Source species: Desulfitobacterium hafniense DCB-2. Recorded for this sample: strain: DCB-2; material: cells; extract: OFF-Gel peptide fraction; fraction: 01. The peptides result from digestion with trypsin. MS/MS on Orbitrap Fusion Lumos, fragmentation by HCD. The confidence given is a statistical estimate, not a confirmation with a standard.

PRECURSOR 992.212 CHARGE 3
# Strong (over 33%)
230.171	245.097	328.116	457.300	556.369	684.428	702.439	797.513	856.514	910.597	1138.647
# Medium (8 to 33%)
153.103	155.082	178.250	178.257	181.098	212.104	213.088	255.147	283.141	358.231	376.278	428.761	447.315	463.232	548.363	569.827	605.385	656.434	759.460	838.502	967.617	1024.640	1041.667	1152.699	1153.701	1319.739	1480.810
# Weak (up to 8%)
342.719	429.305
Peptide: [TMT6plex]-QVVQLLGGQPDDIPM[Oxidation]PGGAPGPGTAK[TMT6plex]
ID confidence: confident, 99%
Modifications: a TMT 6/10/11-plex tag on the N-terminus, oxidation on M15 and a TMT 6/10/11-plex tag on K26; Theoretical neutral mass: 2973.5999 Da; Share of listed intensity explained: 87%; Cleavages seen: 17 of 25; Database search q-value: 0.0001; Source protein: ATPase AAA-2 domain protein (Dhaf_0389, B8G1T3); Order taken from the database: P10-M15, P16-A19
Ions assigned:
y1 +K[TMT6plex] 376.278
y2 +A 447.315
y3 +T 548.363
y4 +G 605.385
y5 +P 702.439
y6 +G 759.460
y7 +P 856.514
y7++ 428.761
y11 1138.647
y11++ 569.827
b1 +[TMT6plex]-Q 358.231
b2 +V 457.300
b3 +V 556.369
b4 +Q 684.428
b5 +L 797.513
b6 +L 910.597
b7 +G 967.617
b8 +G 1024.640
b9 +Q 1152.699
y5-H2O++ 342.719
y7-H2O 838.502
a2 429.305
a4 656.434
internal PG 155.082
internal PGG 212.104
internal PD 213.088
internal PM[Oxidation] 245.097
internal GQP 283.141
internal PDD 328.116
cleaved tag 230.171
b9 13C 1153.701